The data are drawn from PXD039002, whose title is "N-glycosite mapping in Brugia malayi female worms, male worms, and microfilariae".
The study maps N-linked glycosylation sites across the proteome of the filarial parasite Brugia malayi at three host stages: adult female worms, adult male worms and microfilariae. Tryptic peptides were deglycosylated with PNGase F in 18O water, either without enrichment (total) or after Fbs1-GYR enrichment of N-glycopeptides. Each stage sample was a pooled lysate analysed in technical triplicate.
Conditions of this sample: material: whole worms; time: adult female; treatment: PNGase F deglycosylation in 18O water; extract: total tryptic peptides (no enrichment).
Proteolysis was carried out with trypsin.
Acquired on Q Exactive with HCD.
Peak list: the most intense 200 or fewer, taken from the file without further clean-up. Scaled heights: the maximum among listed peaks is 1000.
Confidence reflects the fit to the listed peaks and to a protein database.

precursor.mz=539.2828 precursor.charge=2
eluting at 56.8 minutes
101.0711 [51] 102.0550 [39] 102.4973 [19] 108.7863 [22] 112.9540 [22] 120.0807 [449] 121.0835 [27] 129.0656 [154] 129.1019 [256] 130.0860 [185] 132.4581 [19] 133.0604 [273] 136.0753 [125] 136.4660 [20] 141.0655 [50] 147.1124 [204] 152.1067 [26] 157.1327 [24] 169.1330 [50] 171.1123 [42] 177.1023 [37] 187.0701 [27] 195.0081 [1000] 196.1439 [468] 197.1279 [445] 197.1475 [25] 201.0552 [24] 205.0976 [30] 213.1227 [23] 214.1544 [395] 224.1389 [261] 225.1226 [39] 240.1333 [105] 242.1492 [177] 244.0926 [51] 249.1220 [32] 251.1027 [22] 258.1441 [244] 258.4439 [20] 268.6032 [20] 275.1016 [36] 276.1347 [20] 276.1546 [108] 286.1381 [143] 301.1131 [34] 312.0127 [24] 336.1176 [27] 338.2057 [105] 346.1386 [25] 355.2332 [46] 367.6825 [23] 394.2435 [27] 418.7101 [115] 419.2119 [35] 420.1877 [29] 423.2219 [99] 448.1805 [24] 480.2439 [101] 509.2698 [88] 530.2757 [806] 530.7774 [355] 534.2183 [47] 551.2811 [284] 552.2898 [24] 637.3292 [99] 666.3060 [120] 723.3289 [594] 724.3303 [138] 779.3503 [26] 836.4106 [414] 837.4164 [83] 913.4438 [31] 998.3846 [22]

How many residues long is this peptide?
10 amino acid residues.

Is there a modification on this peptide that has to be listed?
No.

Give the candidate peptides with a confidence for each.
{"QLLGDAGFEK": 0.99}

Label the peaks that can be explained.
530.28 -> prec-H2O++, 723.33 -> y7, 120.08 -> Imm-F, 836.41 -> y8, 214.15 -> a2, 530.78 -> prec-H2O++ isotope, 551.28 -> y5, 224.14 -> b2-H2O, 129.10 -> y1-H2O, 258.14 -> y2-H2O, 147.11 -> y1, 130.09 -> y1-NH3, 242.15 -> b2, 129.07 -> internal-AG, 286.14 -> internal-LGD, 724.33 -> y7 isotope, 666.31 -> y6, 418.71 -> y8++, 276.15 -> y2, 338.21 -> b3-NH3, 480.24 -> y4, 423.22 -> y3, 637.33 -> b7-H2O, 509.27 -> b5-H2O, 837.42 -> y8 isotope, 101.07 -> a1, 244.09 -> internal-GDA, 355.23 -> b3, 171.11 -> internal-LG, 102.06 -> Imm-E, 225.12 -> b2-NH3, 177.10 -> internal-GF-CO, 419.21 -> y8++ isotope, 301.11 -> internal-GDAG, 913.44 -> b9-H2O, 205.10 -> internal-GF, 121.08 -> Imm-F isotope, 187.07 -> internal-DA, 394.24 -> b4-H2O, 552.29 -> y5 isotope, 276.13 -> internal-AGF

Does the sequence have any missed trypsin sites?
No missed sites.

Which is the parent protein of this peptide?
Bm5308 (Bm5308, A0A0H5S448), residues 328 to 337.